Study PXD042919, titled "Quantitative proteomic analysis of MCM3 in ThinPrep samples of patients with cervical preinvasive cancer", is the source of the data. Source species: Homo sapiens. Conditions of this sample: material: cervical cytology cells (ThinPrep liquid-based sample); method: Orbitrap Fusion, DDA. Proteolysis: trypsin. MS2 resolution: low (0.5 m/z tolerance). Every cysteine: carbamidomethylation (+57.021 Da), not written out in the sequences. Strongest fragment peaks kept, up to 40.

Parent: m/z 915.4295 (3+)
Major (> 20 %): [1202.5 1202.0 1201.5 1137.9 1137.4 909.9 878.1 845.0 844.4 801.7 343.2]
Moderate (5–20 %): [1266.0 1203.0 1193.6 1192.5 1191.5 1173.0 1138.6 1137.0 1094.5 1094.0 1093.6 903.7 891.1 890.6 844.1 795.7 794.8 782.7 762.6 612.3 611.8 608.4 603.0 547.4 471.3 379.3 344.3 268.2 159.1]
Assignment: LTWASHEKMHEGDEGPGHHHKPGLG 90%
PTMs: none; Elemental formula: C119H174N38O36S; Monoisotopic mass: 2743.2674 Da; Precursor error: -0.3 ppm; Explained intensity: 47%; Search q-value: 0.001; Protein: Protein S100-A9 (S100A9, P06702); Species: Homo sapiens; Precursor neutral mass: 2743.267 Da; Specificity: one end was not made by the enzyme
Interpreted peaks: y4 (343.2); b21(2+) (1202.0); y24(3+) (878.1); b20(2+) (1137.9); b21(3+) (801.7); y23(3+) (844.4); b24(3+) (890.6); W immonium (159.1); b21-H2O(2+) (1192.5); y5 (471.3); y11 or y20(2+) (1093.6); y22(2+) (1173.0); y15(2+) (762.6); y23(2+) (1266.0); y11(2+) (547.4); y21(2+) (1137.0); b16(2+) (903.7); y6 (608.4)